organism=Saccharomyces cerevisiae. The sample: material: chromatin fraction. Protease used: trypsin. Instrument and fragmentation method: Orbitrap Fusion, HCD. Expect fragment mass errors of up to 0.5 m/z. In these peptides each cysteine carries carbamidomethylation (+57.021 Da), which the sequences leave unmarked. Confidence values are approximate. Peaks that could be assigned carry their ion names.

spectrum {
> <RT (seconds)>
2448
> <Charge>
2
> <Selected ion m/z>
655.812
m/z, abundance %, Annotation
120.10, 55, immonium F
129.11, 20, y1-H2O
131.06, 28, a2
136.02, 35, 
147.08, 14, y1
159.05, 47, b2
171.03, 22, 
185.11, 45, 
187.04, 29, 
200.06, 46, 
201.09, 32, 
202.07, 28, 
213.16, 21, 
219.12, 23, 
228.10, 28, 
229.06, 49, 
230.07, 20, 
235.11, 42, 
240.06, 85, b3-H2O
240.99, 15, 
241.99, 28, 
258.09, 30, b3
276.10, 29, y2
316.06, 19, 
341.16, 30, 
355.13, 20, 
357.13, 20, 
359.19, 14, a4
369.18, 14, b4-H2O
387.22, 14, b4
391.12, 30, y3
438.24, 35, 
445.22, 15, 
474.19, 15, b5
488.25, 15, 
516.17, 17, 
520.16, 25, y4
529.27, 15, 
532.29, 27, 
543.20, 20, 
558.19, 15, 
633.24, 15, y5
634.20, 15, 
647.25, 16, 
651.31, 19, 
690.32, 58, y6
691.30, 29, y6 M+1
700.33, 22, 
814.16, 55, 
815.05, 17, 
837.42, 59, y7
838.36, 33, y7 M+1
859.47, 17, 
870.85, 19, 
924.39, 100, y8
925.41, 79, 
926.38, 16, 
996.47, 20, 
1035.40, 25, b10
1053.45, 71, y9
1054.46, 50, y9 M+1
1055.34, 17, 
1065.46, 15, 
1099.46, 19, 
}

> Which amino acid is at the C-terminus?
Lysine, symbol K.

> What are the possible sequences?
ASVESFGLEDEK - high

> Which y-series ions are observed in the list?
y1, y2, y3, y4, y5, y6, y7, y8 and y9.

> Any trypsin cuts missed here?
Zero.

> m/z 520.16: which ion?
m/z 520.16 is due to y4, that is, the last 4 residues (EDEK), charge 1+.

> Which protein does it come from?
Bud emergence protein 1 (BEM1, P29366), residues 286 to 297.